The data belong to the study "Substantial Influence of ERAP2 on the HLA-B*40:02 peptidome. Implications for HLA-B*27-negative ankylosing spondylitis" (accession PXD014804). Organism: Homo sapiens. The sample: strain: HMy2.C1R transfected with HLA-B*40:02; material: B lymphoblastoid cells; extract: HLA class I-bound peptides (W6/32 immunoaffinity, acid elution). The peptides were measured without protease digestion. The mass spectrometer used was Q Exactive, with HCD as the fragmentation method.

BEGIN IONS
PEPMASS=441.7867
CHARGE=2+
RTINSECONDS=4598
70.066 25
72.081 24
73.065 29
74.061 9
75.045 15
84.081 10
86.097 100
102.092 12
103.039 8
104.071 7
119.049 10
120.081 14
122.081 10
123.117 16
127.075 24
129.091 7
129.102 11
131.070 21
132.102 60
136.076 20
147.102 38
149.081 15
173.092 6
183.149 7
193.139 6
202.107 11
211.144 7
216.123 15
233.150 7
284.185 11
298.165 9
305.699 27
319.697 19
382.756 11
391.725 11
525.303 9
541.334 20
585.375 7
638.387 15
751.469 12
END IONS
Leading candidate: AEKVLPIL
Reliability: tentative
Alternative assignments: PLSIGGIII (speculative)
Measured neutral mass: 881.559 Da
Ion assignments (best match):
70.066	imm(P)
72.081	imm(V)
84.081	imm(K-NH3)
86.097	imm(L/I)
132.102	y1
173.092	a2
183.149	int. LP-CO
211.144	int. LP
319.697	b6^2+
541.334	b5
638.387	b6
751.469	b7